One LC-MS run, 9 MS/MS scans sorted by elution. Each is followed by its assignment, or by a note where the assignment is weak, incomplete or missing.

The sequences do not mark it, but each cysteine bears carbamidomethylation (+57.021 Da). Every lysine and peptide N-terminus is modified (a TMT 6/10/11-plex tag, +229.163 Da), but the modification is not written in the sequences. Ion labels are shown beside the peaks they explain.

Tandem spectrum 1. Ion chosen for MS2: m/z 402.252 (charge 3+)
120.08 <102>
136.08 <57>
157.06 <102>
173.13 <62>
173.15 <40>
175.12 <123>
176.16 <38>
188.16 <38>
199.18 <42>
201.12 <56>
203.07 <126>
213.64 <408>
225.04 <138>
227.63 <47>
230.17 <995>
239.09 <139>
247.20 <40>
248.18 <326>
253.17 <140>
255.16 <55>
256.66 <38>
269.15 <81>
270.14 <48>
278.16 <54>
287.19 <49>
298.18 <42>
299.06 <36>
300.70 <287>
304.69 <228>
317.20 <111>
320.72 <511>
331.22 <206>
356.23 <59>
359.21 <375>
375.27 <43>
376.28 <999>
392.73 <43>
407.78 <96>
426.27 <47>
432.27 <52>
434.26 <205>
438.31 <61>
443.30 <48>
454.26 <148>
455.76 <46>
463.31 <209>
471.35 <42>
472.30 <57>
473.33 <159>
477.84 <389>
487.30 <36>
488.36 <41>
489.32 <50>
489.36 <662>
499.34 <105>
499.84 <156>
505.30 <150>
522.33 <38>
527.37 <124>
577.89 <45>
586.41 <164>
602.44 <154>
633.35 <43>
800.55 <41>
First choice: unknown

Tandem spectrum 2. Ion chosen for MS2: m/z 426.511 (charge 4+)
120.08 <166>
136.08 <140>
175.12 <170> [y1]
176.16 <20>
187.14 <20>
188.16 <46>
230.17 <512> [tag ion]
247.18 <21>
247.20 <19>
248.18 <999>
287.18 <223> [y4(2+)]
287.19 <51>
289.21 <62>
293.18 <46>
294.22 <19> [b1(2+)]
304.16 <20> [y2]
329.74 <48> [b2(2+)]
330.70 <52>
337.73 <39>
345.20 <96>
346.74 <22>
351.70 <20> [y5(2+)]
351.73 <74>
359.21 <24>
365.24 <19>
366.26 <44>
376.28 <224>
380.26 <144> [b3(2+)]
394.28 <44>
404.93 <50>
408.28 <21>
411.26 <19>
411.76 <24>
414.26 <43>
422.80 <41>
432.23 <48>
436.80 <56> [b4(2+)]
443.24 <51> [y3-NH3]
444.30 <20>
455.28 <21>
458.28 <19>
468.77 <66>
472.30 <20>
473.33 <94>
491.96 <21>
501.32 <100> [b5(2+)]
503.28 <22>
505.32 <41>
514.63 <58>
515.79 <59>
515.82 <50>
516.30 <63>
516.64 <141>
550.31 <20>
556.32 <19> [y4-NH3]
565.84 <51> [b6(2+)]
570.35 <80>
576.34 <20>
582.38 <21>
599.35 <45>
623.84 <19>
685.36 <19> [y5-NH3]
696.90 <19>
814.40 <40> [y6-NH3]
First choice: KATIEELRER, 98%
Modifications: only the fixed ones; Molecular formula: C68[13C]8H133N19[15N]2O22; Explained intensity: 31%; Bond coverage: 8 of 9; Order not shown by the fragments: L7-R8

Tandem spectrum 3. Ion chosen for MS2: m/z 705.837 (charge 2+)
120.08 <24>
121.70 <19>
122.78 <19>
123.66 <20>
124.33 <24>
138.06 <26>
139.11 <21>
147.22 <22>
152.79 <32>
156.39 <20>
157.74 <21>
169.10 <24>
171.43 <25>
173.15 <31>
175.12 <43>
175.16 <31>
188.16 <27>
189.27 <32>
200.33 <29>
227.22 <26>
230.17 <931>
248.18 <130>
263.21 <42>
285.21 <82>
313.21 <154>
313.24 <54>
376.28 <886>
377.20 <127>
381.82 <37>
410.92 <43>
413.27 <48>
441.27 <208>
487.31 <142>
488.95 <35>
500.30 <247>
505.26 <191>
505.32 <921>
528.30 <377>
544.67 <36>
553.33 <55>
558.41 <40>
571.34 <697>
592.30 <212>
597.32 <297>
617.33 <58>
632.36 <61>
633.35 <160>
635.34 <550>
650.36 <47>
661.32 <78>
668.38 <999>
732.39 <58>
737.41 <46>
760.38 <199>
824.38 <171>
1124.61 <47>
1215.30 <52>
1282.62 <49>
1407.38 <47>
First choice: not identified

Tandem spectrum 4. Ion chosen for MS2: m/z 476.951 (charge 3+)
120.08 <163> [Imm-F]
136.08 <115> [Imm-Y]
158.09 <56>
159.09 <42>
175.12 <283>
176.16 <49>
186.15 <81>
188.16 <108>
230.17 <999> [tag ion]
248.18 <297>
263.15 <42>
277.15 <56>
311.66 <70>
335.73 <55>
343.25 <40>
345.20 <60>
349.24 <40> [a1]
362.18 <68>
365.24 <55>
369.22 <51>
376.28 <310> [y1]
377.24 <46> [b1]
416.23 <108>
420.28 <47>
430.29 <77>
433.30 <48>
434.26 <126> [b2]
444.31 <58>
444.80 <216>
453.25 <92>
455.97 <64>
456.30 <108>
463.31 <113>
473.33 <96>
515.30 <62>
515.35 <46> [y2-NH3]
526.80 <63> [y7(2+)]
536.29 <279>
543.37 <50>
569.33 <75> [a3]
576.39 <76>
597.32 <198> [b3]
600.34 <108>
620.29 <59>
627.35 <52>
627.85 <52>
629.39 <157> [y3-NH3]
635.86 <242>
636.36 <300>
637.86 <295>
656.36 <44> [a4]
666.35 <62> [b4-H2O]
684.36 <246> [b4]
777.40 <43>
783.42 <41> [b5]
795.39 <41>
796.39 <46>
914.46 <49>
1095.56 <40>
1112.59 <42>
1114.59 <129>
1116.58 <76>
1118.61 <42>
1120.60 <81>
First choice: FGYSVNRK, 85%
Modifications: only the fixed ones; Molecular formula: C60[13C]8H107N15[15N]2O16; Explained intensity: 37%; Bond coverage: 6 of 7; Order not shown by the fragments: N6-R7

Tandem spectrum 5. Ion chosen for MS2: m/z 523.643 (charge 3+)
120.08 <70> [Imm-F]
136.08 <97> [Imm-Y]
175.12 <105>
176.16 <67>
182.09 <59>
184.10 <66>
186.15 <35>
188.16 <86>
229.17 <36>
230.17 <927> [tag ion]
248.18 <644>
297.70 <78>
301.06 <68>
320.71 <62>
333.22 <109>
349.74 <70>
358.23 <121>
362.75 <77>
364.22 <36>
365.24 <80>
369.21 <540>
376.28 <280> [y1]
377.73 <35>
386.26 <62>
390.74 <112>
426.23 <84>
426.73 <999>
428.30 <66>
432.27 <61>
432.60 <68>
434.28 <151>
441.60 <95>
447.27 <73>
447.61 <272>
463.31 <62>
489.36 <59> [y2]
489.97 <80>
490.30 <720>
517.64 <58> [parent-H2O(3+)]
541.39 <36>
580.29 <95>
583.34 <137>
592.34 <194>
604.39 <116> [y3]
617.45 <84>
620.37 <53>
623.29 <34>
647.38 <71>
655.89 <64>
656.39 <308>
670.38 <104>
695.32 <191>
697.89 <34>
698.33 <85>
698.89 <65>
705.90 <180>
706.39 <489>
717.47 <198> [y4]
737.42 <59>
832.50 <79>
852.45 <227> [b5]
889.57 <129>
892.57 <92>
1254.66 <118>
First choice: TFNYPLDLK, 65%

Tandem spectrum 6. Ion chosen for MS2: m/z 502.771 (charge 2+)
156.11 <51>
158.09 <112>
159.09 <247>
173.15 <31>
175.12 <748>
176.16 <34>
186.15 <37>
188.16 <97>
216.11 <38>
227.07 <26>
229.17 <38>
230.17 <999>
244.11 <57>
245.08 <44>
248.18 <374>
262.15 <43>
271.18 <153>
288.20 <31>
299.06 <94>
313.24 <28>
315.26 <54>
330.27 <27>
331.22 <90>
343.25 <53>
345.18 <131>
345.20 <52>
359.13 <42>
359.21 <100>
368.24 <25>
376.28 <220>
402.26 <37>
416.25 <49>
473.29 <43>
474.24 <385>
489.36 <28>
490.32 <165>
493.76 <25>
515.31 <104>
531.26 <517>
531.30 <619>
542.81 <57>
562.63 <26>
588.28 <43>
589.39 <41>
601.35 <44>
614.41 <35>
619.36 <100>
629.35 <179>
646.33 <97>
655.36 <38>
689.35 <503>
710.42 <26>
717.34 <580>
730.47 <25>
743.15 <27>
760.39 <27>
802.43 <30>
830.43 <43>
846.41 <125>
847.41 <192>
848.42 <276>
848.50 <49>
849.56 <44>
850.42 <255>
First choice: no peptide assigned

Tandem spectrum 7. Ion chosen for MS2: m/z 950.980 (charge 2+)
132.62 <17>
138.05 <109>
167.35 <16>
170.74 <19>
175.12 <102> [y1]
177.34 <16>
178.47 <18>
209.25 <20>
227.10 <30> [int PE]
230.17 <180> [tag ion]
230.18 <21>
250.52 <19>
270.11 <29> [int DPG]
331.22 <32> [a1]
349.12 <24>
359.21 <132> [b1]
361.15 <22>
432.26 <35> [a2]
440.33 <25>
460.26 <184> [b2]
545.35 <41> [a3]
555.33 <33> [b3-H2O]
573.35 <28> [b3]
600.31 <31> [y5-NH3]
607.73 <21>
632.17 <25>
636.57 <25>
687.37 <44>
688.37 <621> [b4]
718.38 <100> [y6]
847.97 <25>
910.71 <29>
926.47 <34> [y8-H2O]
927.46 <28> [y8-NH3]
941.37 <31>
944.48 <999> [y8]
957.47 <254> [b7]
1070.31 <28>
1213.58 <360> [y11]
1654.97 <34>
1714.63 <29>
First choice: ETLDPGDPETNNTIR, 90%
Modifications: only the fixed ones; Molecular formula: C76[13C]4H130N21[15N]O31; Explained intensity: 84%; Bond coverage: 7 of 14; Order not shown by the fragments: P5-D7, P8-E9, T10-I14

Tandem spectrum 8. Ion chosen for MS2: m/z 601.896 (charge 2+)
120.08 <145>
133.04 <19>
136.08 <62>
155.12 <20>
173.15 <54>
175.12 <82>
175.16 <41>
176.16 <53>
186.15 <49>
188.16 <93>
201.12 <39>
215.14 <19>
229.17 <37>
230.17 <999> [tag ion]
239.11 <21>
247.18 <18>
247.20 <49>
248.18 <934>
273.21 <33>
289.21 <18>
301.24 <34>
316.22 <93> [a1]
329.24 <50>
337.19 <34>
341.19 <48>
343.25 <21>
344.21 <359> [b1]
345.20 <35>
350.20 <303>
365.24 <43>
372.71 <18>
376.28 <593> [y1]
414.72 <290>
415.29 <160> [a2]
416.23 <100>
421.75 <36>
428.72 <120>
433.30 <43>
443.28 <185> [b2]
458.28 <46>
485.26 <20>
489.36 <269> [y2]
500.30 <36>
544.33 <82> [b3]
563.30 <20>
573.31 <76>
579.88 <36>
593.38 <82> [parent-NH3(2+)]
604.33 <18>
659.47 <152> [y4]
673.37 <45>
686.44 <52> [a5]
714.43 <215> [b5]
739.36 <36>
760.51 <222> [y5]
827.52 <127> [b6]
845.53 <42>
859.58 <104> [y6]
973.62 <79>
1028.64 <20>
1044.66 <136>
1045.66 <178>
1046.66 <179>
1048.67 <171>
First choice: NVTGLLK, 65%

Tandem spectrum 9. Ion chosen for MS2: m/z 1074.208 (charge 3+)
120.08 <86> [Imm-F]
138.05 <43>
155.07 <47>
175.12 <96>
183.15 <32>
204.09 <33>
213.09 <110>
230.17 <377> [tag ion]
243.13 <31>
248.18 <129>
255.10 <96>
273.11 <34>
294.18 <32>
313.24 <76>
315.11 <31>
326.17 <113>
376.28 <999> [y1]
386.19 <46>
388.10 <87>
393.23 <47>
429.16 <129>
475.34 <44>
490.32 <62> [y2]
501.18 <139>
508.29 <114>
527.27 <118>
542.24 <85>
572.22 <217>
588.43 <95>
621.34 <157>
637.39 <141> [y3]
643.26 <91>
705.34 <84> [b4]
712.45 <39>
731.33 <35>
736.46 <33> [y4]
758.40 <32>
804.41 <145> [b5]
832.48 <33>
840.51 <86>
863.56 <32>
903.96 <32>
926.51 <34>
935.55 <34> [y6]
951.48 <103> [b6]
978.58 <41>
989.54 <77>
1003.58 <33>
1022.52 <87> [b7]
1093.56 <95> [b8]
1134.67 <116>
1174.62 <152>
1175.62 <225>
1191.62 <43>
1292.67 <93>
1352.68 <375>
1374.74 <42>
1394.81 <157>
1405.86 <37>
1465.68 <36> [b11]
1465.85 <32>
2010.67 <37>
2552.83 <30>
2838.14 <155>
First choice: TDVCVFAAQEDLETMQAFAQVFNK, 90%
Modifications: only the fixed ones; Molecular formula: C137[13C]8H224N32[15N]2O44S2; Explained intensity: 35%; Bond coverage: 11 of 23; Order not shown by the fragments: T1-C4, Q9-D11, L12-F18, A19-Q20

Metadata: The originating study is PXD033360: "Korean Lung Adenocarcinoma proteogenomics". The analysed material came from Homo sapiens. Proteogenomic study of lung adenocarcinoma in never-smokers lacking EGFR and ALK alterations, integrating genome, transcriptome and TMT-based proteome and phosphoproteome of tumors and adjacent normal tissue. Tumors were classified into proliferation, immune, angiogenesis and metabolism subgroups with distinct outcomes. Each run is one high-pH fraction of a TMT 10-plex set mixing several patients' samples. Recorded for this sample: material: lung tissue; clinical group: never-smoker lung adenocarcinoma without EGFR or ALK alteration; extract: tryptic peptides, high-pH reversed-phase fraction, global proteome; fraction: 23. The protease used was trypsin. Fragmentation was carried out by HCD, with Q Exactive as the instrument.